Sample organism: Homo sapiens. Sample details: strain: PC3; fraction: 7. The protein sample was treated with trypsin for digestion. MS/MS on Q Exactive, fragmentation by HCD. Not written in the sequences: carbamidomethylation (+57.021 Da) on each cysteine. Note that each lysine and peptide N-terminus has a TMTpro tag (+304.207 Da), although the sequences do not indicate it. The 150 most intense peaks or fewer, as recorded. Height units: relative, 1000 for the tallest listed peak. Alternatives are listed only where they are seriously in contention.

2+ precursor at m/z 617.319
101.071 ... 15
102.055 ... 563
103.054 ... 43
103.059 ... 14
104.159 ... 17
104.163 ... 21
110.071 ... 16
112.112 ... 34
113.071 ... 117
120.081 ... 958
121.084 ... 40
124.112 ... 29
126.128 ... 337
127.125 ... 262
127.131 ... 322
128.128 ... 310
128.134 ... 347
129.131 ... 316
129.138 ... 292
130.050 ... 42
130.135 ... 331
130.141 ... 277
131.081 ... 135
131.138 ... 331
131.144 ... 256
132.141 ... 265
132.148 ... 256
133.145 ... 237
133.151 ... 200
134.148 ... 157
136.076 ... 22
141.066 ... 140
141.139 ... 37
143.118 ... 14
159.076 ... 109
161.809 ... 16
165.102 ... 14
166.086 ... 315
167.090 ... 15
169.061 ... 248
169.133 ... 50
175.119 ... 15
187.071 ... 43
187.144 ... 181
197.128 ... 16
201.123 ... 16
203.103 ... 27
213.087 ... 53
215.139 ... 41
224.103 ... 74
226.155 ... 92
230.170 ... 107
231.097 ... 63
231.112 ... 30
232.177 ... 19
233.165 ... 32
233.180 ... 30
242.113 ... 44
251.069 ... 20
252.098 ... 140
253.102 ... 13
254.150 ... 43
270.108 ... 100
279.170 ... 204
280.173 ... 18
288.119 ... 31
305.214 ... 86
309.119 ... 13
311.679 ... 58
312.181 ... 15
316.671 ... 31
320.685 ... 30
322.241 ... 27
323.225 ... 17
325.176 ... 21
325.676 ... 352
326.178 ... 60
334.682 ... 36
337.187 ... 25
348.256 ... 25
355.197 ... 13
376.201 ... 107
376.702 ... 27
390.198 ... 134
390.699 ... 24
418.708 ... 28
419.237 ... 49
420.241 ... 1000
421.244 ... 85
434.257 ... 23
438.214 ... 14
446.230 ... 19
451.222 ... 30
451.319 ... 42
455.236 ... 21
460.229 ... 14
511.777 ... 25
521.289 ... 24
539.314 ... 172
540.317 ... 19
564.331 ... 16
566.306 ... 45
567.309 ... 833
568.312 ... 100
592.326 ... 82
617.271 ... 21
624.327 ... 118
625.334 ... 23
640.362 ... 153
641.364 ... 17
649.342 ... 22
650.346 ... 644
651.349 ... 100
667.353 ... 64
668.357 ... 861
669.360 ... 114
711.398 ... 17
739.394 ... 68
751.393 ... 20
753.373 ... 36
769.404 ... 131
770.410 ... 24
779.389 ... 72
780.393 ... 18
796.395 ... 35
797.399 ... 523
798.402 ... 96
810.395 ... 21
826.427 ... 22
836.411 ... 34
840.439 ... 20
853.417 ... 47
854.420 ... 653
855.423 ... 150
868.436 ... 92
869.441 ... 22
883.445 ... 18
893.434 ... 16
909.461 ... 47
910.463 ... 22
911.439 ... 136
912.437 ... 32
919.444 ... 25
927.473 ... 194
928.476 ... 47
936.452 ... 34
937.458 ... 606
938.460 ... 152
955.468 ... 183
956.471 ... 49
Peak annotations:
y1	166.086
y2	279.170
b1	420.241
b2	567.309
b3	668.357
b4	797.399
b5	854.420
b6	955.468
b3-H2O	650.346
b4-H2O	779.389
b5-H2O	836.411
b6-H2O	937.458
a2	539.314
a3	640.362
a4	769.404
a5	826.427
a6	927.473
internal GT-CO	131.081
internal GT-H2O	141.066
internal GT	159.076
internal EG-H2O	169.061
internal EG	187.071
internal TL-CO	187.144
internal TL-H2O	197.128
internal TE-CO	203.103
internal TE-H2O	213.087
internal TL	215.139
internal TE	231.097
internal TEG-H2O	270.108
internal TEG	288.119
imm. E	102.055
imm. F	120.081
whole tag	305.214
reporter	126.128
reporter	127.125
reporter	127.131
reporter	128.128
reporter	128.134
reporter	129.131
reporter	129.138
reporter	130.135
reporter	130.141
reporter	131.138
reporter	131.144
reporter	132.141
reporter	132.148
reporter	133.145
reporter	133.151
reporter	134.148
imm. E M+1	103.059
imm. F M+1	121.084
y1 M+1	167.090
y2 M+1	280.173
b1 M+1	421.244
a2 M+1	540.317
b2 M+1	568.312
a3 M+1	641.364
b3-H2O M+1	651.349
b3 M+1	669.360
a4 M+1	770.410
b4-H2O M+1	780.393
b4 M+1	798.402
b5 M+1	855.423
a6 M+1	928.476
b6-H2O M+1	938.460
b6 M+1	956.471
Proposed peptide: DFTEGTLF
Match probability: 0.99
PTMs: only the fixed ones; Molecular formula: C51[13C]7H85N9[15N]2O18; Matched intensity: 81%; Cleavages seen: 7 of 7; From protein: Cullin-5 (CUL5, Q93034); Protein positions: 659-666; Cleavage: one end was not made by the enzyme